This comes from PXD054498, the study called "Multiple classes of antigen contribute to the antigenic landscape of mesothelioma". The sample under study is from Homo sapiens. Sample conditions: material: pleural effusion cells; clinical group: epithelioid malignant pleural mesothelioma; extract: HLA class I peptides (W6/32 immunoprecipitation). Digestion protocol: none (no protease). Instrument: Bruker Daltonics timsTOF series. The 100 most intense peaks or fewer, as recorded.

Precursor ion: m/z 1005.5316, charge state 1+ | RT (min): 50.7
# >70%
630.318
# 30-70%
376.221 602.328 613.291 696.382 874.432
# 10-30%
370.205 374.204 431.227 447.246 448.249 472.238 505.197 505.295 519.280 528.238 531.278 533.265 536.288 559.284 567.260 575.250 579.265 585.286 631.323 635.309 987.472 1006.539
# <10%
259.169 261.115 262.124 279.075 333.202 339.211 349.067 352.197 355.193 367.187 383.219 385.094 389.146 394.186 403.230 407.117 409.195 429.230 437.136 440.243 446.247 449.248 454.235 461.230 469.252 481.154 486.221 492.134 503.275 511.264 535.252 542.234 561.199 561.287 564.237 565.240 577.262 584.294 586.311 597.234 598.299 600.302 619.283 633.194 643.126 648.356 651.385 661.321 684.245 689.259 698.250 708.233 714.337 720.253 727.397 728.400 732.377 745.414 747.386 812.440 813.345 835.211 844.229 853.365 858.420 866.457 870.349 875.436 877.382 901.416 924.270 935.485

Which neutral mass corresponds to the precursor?
1004.524 Da, calculated as (m/z − 1.00728) × 1.

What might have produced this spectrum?
PYLGQAPFL
Confidence: firm, 99%

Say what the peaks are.
261.115,b2
370.205,LGQA internal
374.204,b3
376.221,y3
403.230,a4
431.227,b4
447.246,y4
559.284,b5
602.328,a6
613.291,b6-NH3
630.318,b6
631.323,b6 isotope
745.414,y7
874.432,b8
875.436,b8 isotope

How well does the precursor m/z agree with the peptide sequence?
The calculated m/z comes out at 1005.5404, for an error of -8.7 ppm.

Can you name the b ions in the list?
b2, b3, b4, b5, b6 and b8.

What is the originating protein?
Synergin gamma (SYNRG, Q9UMZ2), residues 94 to 102.